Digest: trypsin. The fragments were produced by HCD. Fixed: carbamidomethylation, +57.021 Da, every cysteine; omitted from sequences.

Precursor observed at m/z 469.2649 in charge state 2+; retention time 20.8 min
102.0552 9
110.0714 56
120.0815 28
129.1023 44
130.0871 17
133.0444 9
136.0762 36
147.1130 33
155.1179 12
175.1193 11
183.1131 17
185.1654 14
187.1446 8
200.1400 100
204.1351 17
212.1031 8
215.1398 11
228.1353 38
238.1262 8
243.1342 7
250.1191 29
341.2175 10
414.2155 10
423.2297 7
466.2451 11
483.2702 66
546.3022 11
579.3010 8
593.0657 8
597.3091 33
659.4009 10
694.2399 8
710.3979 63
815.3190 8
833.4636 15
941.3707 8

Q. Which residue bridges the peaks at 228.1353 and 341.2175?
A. They sit 113.0822 apart, and that matches leucine or isoleucine (L/I) (residue mass 113.0841).

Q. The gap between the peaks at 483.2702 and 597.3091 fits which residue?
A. The residue matching the gap of 114.0389 is asparagine (N), residue mass 114.0429.

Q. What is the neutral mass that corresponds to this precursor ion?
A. By the relation M = (m/z − 1.00728) × 2, M is 936.515 Da.

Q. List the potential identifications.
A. NILNPPNR, 95%

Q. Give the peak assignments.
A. y1 +R (175.12); y4 +PPN (483.27); y5 +N (597.31); y6 +L (710.40); b2 +NI (228.14); b3 +L (341.22); y4-NH3 (466.25); a2 (200.14); internal NP (212.10)

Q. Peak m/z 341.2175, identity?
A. The identity of the m/z 341.2175 peak is b3: the first 3 residues (NIL), charge 1+.

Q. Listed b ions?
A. b2 and b3.